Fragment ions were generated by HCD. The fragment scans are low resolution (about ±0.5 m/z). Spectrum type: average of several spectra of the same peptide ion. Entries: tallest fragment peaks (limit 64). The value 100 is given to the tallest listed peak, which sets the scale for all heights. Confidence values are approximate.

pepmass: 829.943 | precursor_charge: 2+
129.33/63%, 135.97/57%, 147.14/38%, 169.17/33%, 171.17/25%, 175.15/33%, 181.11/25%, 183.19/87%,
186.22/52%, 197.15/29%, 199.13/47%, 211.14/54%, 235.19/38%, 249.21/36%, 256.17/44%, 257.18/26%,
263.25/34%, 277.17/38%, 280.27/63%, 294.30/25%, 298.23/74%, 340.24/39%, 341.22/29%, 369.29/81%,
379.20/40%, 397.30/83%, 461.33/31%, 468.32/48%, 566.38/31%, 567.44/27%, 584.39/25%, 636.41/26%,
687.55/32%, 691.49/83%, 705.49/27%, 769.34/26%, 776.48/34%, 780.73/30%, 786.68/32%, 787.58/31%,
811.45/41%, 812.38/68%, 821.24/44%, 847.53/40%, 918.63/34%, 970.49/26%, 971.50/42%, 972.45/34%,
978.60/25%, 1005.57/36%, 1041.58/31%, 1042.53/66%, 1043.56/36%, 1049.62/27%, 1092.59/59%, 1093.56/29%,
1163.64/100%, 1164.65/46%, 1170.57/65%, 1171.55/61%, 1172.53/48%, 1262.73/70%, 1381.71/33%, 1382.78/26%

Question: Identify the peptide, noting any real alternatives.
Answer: VPTVVASSAAAAQEVMK
Probability correct: 99%

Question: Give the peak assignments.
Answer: [(147.14, "y1"), (169.17, "a2"), (197.15, "b2"), (280.27, "b3-H2O"), (298.23, "b3"), (369.29, "a4"), (397.30, "b4"), (468.32, "a5"), (567.44, "b6"), (636.41, "b7-H2O"), (705.49, "y6"), (776.48, "y7"), (780.73, "y16^2+"), (821.24, "parent-H2O^2+"), (847.53, "y8"), (918.63, "y9"), (1005.57, "y10"), (1092.59, "y11"), (1093.56, "y11 isotope"), (1163.64, "y12"), (1164.65, "y12 isotope"), (1262.73, "y13"), (1381.71, "b15"), (1382.78, "b15 isotope")]

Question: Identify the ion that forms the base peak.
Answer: Peak m/z 1163.64 -> y12: the last 12 residues (ASSAAAAQEVMK), charge 1+.